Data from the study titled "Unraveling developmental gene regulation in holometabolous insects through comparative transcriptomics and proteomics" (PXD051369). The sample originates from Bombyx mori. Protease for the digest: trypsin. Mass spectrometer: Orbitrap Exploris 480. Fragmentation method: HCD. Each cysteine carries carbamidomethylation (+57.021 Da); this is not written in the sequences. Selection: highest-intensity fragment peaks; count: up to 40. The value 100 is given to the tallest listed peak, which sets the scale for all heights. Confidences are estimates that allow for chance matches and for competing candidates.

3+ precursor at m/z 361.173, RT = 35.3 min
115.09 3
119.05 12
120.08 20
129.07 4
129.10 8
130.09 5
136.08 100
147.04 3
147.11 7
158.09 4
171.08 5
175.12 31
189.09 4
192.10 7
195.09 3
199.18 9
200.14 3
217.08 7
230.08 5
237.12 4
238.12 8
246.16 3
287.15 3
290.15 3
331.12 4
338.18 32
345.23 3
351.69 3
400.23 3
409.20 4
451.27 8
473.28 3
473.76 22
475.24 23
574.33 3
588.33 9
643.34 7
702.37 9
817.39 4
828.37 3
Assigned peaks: 175.12 y1 +R, 338.18 y2 +Y, 475.24 y3 +H, 238.12 y3++, 588.33 y4 +L, 702.37 y5 +N, 351.69 y5++, 817.39 y6 +D, 409.20 y6++, 158.09 y1-NH3, 237.12 a2, 189.09 int. TD-CO, 217.08 int. TD, 230.08 int. DN, 331.12 int. TDN, 136.08 imm. Y
Assignment: YTDNLHYR
Confidence in the match: 99%
Modifications: none
Backbone bonds with an ion: 6 of 7
Neutral mass: 1080.497 Da
Residues whose order the peaks leave open: Y1-T2